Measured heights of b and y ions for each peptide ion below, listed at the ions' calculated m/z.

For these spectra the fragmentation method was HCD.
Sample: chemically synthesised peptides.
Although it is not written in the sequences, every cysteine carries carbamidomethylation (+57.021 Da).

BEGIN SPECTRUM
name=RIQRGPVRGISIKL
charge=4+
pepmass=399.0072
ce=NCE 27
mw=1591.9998
#m/e,height,Ion
132.10,140,y1
260.20,30,y2
277.68,30,b4++
321.87,10,b8+++
398.25,40,b3
399.26,1000,y11+++
407.58,190,b11+++
445.28,190,b12+++
482.30,50,b8++
487.98,760,b13+++
END SPECTRUM

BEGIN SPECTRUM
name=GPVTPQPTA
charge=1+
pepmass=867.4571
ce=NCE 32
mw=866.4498
#m/e,height,Ion
155.08,70,b2
191.10,70,y2
254.15,80,b3
288.16,1000,y3
355.20,240,b4
513.27,480,y5
580.31,120,b6
614.31,130,y6
END SPECTRUM

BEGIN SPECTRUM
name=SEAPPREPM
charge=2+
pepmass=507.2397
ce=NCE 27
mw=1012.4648
#m/e,height,Ion
150.06,20,y1
217.08,600,b2
247.11,50,y2
288.12,220,b3
315.16,10,y5++
363.68,1000,y6++
385.17,20,b4
399.20,240,y7++
532.25,20,y4
629.31,410,y5
638.33,20,b6
726.36,870,y6
767.37,50,b7
797.40,440,y7
END SPECTRUM

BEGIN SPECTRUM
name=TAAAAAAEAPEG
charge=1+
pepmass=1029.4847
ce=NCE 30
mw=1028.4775
#m/e,height,Ion
173.09,80,b2
244.13,190,b3
302.13,1000,y3
315.17,360,b4
373.17,340,y4
386.20,760,b5
457.24,910,b6
528.28,530,b7
657.32,830,b8
728.36,170,b9
END SPECTRUM

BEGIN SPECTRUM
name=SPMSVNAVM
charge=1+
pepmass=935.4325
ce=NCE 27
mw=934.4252
#m/e,height,Ion
185.09,90,b2
249.13,50,y2
316.13,260,b3
403.16,390,b4
434.21,20,y4
502.23,270,b5
533.28,30,y5
616.28,340,b6
620.31,40,y6
687.31,1000,b7
751.35,140,y7
786.38,480,b8
END SPECTRUM

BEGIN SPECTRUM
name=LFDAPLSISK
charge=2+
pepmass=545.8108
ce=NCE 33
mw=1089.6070
#m/e,height,Ion
147.11,50,y1
234.14,160,y2
261.16,250,b2
322.70,50,y6++
347.23,140,y3
358.22,20,y7++
376.19,370,b3
434.26,290,y4
447.22,20,b4
544.28,20,b5
547.34,60,y5
644.40,850,y6
715.43,410,y7
744.39,20,b7
830.46,1000,y8
977.53,260,y9
END SPECTRUM

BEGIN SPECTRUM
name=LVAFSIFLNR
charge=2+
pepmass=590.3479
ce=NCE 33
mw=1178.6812
#m/e,height,Ion
175.12,60,y1
213.16,630,b2
284.20,260,b3
289.16,50,y2
402.25,80,y3
431.27,10,b4
549.31,270,y4
662.40,170,y5
749.43,490,y6
896.50,350,y7
967.54,1000,y8
1066.60,60,y9
END SPECTRUM

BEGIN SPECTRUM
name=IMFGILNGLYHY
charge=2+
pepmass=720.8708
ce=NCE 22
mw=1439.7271
#m/e,height,Ion
182.08,150,y1
245.13,560,b2
319.14,70,y2
392.20,170,b3
449.22,250,b4
482.20,120,y3
562.31,230,b5
595.29,50,y4
598.81,720,y10++
630.33,110,b11++
652.31,210,y5
664.33,180,y11++
675.39,130,b6
766.35,360,y6
879.44,810,y7
992.52,150,y8
1049.54,560,y9
1196.61,1000,y10
1327.65,80,y11
END SPECTRUM